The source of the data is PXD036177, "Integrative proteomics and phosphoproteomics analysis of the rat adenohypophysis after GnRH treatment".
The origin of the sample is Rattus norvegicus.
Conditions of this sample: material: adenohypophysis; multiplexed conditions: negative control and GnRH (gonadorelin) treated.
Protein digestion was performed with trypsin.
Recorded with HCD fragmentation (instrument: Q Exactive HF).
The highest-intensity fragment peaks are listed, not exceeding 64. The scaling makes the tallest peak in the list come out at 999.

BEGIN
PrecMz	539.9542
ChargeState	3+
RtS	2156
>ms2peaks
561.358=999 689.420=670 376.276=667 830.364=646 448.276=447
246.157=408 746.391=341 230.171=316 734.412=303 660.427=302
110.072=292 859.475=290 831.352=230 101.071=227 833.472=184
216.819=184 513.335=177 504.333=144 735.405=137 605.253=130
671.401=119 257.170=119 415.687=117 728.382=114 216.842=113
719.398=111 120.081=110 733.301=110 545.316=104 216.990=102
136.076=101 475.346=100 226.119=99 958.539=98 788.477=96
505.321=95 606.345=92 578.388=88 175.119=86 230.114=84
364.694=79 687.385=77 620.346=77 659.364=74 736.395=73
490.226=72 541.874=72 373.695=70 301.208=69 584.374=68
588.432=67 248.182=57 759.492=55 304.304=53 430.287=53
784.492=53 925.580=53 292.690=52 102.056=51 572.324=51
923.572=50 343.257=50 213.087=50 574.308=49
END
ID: (+229.16)-AFIQVPQDEDAR (99%)
Chemical formula: C68[13C]4H113N18[15N]O23 | Calculated mass: 1616.8361 Da | Cleavages seen: 9 of 11 | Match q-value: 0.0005 | Measured neutral mass: 1616.841 Da | Peptide ends: one end was not made by the enzyme | Order not shown by the fragments: P6-Q7, E9-D10
What each peak is:
561.36,b3
689.42,b4
830.36,y7
448.28,b2
246.16,y2
230.17,tag ion
101.07,Imm-Q
605.25,y5
671.40,b4-H2O
415.69,y7++
120.08,Imm-F
175.12,y1
490.23,y4
301.21,b1
102.06,Imm-E